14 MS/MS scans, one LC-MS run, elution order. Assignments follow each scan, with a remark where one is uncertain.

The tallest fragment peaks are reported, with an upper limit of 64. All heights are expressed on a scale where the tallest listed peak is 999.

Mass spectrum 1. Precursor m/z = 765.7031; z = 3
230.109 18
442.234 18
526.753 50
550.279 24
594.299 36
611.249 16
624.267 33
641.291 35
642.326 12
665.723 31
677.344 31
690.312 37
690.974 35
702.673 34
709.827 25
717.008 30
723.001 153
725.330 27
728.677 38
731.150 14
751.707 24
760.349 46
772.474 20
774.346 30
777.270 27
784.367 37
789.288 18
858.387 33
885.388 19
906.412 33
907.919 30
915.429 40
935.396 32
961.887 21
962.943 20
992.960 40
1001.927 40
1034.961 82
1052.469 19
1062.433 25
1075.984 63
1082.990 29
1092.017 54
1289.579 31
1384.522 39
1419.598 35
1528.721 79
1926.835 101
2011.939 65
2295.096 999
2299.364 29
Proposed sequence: ILAADAH[+57.0215]GAHGTAHGESAEASHK 60%; ILAADAHGAH[+57.0215]GTAHGESAEASHK 5%
Labelled peaks for the leading candidate: y19 at 1926.835 | y21 2+ at 1034.961 | b21 at 2011.939 | y9 at 915.429 | y21 3+ at 690.312 | y13 2+ at 641.291 | y8 at 858.387 | y18 2+ at 906.412 | y22-NH3 2+ at 1082.990 | y14 2+ at 709.827 | b20 2+ at 962.943 | y10 at 1052.469 | y4 at 442.234 | y6 at 642.326

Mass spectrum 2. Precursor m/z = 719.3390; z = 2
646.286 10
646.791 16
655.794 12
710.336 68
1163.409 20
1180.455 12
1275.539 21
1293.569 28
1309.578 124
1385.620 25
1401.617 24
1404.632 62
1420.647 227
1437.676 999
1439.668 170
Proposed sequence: QAEEEREHFLK with a sodium ion in place of a proton (+21.982 Da) (unlocalised) 40%
Labelled peaks: p at 1437.676 | p-H2O 2+ at 710.336 | y10-NH3 2+ at 646.791 | b10 2+ at 646.286

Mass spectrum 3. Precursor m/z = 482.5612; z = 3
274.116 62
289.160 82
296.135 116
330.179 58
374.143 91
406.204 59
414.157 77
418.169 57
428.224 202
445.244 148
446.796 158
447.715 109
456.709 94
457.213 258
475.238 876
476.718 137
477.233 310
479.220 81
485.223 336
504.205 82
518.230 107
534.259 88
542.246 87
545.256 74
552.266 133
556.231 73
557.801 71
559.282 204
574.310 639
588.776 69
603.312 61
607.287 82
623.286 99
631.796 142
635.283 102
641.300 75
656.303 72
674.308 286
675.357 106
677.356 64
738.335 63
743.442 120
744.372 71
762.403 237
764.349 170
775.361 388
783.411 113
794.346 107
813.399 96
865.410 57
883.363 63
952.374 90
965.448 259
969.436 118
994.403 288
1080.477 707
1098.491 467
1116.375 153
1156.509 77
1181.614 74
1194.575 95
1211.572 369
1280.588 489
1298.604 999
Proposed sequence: FSIEGHTDNT[-18.0106]GSAK 50%; FSIEGHTDNTGS[-18.0106]AK 35%
Labelled peaks for the leading candidate: y13 at 1298.604 | y11-H2O at 1080.477 | y13-H2O at 1280.588 | y11 at 1098.491 | y8 at 775.361 | y12 at 1211.572 | y10 2+ at 485.223 | b4 at 477.233 | y7 at 674.308 | y6 at 559.282 | y5 at 445.244 | y10-NH3 2+ at 476.718 | y10 at 969.436 | internal GHT at 296.135 | y9-H2O 2+ at 447.715 | y9 2+ at 456.709 | b5 at 534.259 | y13-NH3 2+ at 641.300 | y7-H2O at 656.303 | b3-H2O at 330.179

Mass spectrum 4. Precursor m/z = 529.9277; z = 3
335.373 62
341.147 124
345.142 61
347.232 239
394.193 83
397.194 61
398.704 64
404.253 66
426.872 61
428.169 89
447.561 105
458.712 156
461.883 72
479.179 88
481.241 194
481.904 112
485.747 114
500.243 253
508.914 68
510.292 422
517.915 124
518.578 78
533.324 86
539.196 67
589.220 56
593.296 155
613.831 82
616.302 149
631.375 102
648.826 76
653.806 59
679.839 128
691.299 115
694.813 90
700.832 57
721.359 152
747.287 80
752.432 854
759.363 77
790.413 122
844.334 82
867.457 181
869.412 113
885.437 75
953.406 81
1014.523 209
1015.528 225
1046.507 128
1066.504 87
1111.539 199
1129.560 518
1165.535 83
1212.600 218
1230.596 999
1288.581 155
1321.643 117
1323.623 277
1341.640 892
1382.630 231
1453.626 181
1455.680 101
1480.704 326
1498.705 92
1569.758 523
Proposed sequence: AGTQTDFDGK[+57.0215]YSIK 75%
Labelled peaks: y10 at 1230.596 | y11-NH3 at 1341.640 | y6 at 752.432 | y9 at 1129.560 | y4 at 510.292 | y3 at 347.232 | y8 isotope at 1015.528 | y10-H2O at 1212.600 | y8 at 1014.523 | y9-H2O at 1111.539 | y7 at 867.457 | y12-H2O 2+ at 721.359 | y11 2+ at 679.839 | b4-NH3 at 341.147 | y13-H2O at 1498.705 | internal TDFD at 479.179 | internal QTD at 345.142

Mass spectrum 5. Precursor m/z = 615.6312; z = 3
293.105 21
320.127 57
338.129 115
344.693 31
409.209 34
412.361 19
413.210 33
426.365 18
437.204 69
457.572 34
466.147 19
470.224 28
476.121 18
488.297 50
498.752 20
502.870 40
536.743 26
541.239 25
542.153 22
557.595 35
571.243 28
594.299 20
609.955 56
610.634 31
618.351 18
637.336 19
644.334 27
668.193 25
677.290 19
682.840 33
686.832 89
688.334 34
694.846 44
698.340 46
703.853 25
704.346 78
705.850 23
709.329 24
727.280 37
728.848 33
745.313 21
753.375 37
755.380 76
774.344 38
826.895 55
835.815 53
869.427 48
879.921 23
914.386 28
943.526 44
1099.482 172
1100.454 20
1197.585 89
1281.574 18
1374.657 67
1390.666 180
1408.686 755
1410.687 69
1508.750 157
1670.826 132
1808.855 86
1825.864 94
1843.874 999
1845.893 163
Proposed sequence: SSYVPLVANDSAENKAR with an aluminium ion in place of three protons (+23.958 Da); the site is not settled 40%
Labelled peaks: y13 at 1408.686 | y13-H2O at 1390.666 | y10 at 1099.482 | y15 at 1670.826 | b3 at 338.129 | b4 at 437.204 | b3-H2O at 320.127 | p-NH3 3+ at 609.955 | y15-H2O 2+ at 826.895 | y4 at 488.297 | a4 at 409.209 | y6 2+ at 344.693 | y8 at 914.386 | y10-H2O 2+ at 541.239

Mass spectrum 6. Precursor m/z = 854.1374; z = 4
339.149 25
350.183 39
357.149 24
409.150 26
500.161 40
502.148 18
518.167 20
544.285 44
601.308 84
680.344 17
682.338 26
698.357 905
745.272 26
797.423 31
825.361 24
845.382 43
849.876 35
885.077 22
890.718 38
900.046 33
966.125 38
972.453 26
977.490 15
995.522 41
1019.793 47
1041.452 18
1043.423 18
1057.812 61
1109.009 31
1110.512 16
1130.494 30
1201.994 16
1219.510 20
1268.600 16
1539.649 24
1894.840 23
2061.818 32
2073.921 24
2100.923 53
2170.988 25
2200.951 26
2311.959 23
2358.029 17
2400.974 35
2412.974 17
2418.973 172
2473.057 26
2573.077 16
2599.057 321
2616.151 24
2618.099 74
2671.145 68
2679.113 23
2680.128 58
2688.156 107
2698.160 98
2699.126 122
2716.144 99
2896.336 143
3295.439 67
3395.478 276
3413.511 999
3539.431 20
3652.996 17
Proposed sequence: ENGGC[+57.0215]PFLD[-18.0106]ADKDGVLDKDDDC[+57.0215]PTVPGPASNR 15%; ENGGC[+57.0215]PFLDAD[-18.0106]KDGVLDKDDDC[+57.0215]PTVPGPASNR 10%; ENGGC[+57.0215]PFLDADKD[-18.0106]GVLDKDDDC[+57.0215]PTVPGPASNR 10%
Labelled peaks for the leading candidate: p at 3413.511 | y7 at 698.357 | b24-H2O at 2599.057 | b22 at 2418.973 | y27 at 2896.336 | b25-NH3 at 2699.126 | a25 at 2688.156 | b25 at 2716.144 | b25-H2O at 2698.160 | y6 at 601.308 | y5 at 544.285 | y10 at 995.522 | b5-H2O at 500.161 | y27 3+ at 966.125 | b22-H2O at 2400.974 | p-NH3 4+ at 849.876 | y8 at 797.423 | b15-H2O at 1539.649 | b5 at 518.167 | b10 at 1043.423 | y7-H2O at 680.344

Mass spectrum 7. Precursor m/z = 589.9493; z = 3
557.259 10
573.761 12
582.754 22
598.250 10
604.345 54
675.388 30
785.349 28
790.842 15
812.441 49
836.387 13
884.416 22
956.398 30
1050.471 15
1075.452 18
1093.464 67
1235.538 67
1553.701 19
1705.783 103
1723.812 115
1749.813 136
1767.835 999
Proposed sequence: VVNLFTEDHAALTGSR and a calcium ion in place of two protons (+37.947 Da), position not fixed by the fragments 40%
Labelled peaks: p at 1767.835 | b9 at 1093.464 | b11 at 1235.538 | y6 at 604.345 | y8 at 812.441 | y7 at 675.388 | b8 at 956.398 | y14 2+ at 785.349 | b10 2+ at 582.754 | p 2+ at 884.416 | b9-H2O at 1075.452 | y11 2+ at 598.250

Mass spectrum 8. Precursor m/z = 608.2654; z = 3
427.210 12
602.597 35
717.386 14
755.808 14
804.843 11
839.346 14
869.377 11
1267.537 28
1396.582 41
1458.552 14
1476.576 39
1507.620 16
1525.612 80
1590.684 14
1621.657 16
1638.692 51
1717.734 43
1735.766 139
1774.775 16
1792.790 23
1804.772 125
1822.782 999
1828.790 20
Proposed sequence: SPIEESFYDNAANLSK and a calcium ion in place of two protons (+37.947 Da), position not fixed by the fragments 40%
Labelled peaks: y15 at 1735.766 | y13 at 1525.612 | y14 at 1638.692 | y15-H2O at 1717.734 | y12 at 1396.582 | b13 at 1476.576 | p-NH3 3+ at 602.597 | y11 at 1267.537 | y13-H2O at 1507.620 | y14-NH3 at 1621.657 | y7 at 717.386 | b13-H2O at 1458.552

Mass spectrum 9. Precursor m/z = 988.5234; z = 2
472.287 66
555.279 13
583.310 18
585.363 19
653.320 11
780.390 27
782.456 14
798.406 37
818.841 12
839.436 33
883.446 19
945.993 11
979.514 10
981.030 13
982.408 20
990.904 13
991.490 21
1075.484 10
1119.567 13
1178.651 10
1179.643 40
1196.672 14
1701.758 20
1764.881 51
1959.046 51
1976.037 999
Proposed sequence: LVSGPESQPEIGNT[-18.0106]LPLSR 25%; LVSGPES[-18.0106]QPEIGNTLPLSR 10%
Labelled peaks for the leading candidate: p at 1976.037 | y4 at 472.287 | b8 at 798.406 | b8-H2O at 780.390 | y5 at 585.363 | b6 at 583.310 | y7 at 782.456 | b11-H2O at 1119.567 | y11 at 1178.651 | p-H2O 2+ at 979.514

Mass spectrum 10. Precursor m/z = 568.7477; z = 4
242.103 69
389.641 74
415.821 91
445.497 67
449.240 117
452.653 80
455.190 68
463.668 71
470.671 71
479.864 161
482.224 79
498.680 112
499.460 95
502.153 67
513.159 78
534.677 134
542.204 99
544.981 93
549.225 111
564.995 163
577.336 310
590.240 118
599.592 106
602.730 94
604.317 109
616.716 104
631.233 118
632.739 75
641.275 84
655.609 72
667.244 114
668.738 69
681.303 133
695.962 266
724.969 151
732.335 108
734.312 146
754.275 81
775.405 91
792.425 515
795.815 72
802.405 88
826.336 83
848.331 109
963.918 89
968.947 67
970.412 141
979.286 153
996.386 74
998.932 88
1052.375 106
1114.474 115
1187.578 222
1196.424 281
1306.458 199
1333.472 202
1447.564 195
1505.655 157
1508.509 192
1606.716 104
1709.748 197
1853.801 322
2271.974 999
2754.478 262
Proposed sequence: TSSGSGSGFFDQHFSQPFSVK with a potassium ion in place of a proton (+37.956 Da) (unlocalised) 40%
Labelled peaks: p at 2271.974 | y7 at 792.425 | y5 at 577.336 | b12 at 1196.424 | y10-NH3 at 1187.578 | b13 at 1333.472 | y17 2+ at 970.412 | b13 2+ at 667.244 | b16 2+ at 848.331 | y7-NH3 at 775.405 | y18 2+ at 998.932

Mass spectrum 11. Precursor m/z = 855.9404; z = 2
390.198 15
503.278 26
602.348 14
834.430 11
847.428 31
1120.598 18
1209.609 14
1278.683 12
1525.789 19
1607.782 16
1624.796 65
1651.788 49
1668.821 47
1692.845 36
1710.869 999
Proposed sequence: ANFTGTPDGLIVIENK + a sodium ion in place of a proton (+21.982 Da) (site open) 40%
Labelled peaks: p at 1710.869 | p-NH3 2+ at 847.428 | y4 at 503.278 | y14 at 1525.789 | y3 at 390.198 | y5 at 602.348

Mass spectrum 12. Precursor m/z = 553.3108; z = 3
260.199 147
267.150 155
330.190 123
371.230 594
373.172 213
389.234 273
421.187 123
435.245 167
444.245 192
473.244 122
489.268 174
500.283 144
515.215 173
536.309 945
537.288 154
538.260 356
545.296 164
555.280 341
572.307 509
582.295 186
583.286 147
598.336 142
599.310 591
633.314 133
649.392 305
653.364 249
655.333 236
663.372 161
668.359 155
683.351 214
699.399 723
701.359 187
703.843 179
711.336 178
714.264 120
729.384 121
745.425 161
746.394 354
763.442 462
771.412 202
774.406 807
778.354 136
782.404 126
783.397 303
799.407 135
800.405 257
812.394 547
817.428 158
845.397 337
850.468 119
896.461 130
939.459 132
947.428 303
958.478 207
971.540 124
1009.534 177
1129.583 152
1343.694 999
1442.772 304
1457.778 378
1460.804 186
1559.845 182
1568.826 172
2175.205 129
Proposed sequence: VTDKE[-18.0106]VQINIFEIK 45%; VT[-18.0106]DKEVQINIFEIK 20%; VTD[-18.0106]KEVQINIFEIK 15%
Labelled peaks for the leading candidate: y4 at 536.309 | y3-H2O at 371.230 | y6 at 763.442 | y12 at 1457.778 | b5-NH3 at 538.260 | b5 at 555.280 | y5 at 649.392 | y3 at 389.234 | y13-NH3 2+ at 771.412 | b4 at 444.245 | b9 at 1009.534 | y11-NH3 2+ at 663.372 | y6-H2O at 745.425 | y2 at 260.199 | b7 at 782.404

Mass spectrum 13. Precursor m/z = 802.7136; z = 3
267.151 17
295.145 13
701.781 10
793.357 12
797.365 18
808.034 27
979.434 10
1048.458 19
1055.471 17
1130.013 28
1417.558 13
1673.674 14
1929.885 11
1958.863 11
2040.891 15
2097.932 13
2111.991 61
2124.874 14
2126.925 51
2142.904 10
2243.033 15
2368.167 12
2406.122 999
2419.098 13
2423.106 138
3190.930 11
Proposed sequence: FFAENLGILDNNTADDAVTTVK with a potassium ion in place of a proton (+37.956 Da) (unlocalised) 40%
Labelled peaks: p at 2406.122 | y20 at 2111.991 | y21 2+ at 1130.013 | a2 at 267.151 | b21-NH3 at 2243.033 | b2 at 295.145 | b18 at 1958.863 | b20-H2O at 2142.904

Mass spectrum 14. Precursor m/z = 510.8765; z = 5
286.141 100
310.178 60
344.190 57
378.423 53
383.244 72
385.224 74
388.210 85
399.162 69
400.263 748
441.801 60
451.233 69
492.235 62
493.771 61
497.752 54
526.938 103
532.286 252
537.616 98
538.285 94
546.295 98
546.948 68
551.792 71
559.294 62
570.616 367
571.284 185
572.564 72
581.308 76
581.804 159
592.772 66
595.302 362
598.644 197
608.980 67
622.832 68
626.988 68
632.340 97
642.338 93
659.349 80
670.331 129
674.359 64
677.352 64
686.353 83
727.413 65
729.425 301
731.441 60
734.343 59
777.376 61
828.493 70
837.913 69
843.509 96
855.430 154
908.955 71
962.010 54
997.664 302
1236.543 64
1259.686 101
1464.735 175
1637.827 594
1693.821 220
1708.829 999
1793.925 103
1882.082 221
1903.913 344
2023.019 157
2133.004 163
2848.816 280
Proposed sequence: unknown

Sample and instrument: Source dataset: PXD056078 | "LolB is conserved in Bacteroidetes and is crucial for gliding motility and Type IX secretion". The material is from Flavobacterium johnsoniae. The enzyme used for digestion was trypsin. Spectra were acquired on timsTOF Pro.